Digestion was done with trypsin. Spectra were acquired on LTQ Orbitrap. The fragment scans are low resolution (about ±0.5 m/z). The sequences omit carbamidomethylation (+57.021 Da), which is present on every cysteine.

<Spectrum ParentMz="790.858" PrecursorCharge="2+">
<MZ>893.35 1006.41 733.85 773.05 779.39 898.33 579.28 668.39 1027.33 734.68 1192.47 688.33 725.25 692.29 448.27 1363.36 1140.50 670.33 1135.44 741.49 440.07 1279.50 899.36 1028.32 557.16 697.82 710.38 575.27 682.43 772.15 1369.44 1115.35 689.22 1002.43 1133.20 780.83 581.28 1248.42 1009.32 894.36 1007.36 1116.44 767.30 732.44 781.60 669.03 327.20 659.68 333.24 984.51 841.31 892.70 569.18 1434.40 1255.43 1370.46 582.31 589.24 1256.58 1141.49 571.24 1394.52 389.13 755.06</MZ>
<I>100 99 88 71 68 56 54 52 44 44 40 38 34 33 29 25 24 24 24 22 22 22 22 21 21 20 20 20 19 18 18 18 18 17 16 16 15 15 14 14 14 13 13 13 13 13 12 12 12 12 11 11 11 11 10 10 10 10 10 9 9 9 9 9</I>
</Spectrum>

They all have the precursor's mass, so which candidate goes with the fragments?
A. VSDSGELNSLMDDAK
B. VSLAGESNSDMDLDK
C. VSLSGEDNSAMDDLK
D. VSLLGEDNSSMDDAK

A = VSDSGELNSLMDDAK. Tally of matched b and y ions: 21 for A, 5 for B, 9 for C and 11 for D.

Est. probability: 99%
Explained peaks:
* 333.24 = y3+
* 389.13 = b4+
* 448.27 = y4+
* 557.16 = b6-H2O+
* 575.27 = b6+
* 579.28 = y5+
* 670.33 = b7-H2O+
* 688.33 = b7+
* 689.22 = b7+ M+1
* 692.29 = y6+
* 697.82 = y13++
* 741.49 = y14++
* 779.39 = y7+
* 893.35 = y8+
* 894.36 = y8+ M+1
* 984.51 = b10-H2O+
* 1002.43 = b10+
* 1006.41 = y9+
* 1007.36 = y9+ M+1
* 1135.44 = y10+
* 1192.47 = y11+
* 1248.42 = b12+
* 1279.50 = y12+
* 1394.52 = y13+